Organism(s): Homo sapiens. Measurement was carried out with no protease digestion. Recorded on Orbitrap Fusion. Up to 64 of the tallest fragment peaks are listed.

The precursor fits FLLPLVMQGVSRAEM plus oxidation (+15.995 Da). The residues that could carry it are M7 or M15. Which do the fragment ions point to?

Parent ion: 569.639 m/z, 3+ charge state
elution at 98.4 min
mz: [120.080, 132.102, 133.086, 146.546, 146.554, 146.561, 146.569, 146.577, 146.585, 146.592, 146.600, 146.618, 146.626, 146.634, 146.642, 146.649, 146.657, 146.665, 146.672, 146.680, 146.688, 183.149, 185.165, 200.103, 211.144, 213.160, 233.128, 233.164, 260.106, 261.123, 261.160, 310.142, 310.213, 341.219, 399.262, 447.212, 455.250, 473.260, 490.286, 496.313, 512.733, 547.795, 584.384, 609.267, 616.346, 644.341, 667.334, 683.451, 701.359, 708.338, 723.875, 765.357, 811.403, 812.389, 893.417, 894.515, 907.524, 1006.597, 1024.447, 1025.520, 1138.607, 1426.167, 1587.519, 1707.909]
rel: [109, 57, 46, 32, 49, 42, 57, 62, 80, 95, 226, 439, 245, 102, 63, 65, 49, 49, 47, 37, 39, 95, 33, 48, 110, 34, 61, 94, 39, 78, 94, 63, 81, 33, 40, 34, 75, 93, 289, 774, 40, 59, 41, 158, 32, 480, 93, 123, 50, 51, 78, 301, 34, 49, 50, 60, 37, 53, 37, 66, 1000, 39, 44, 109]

The modification sits at M15, so the peptide is FLLPLVMQGVSRAEM(+15.99). What is seen for y5 at 609.267, y6 at 708.338 and y7 at 765.357 fits M15 and does not fit M7.

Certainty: very high, 99%
Annotated peaks: imm(F) = 120.080, a2 = 233.164, b2 = 261.160, y8^2+ = 447.212, y9^2+ = 512.733, b5 = 584.384, y5 = 609.267, y6-CH4SO = 644.341, y12^2+ = 667.334, b6 = 683.451, y7-CH4SO = 701.359, y6 = 708.338, y13^2+ = 723.875, y7 = 765.357, y8 = 893.417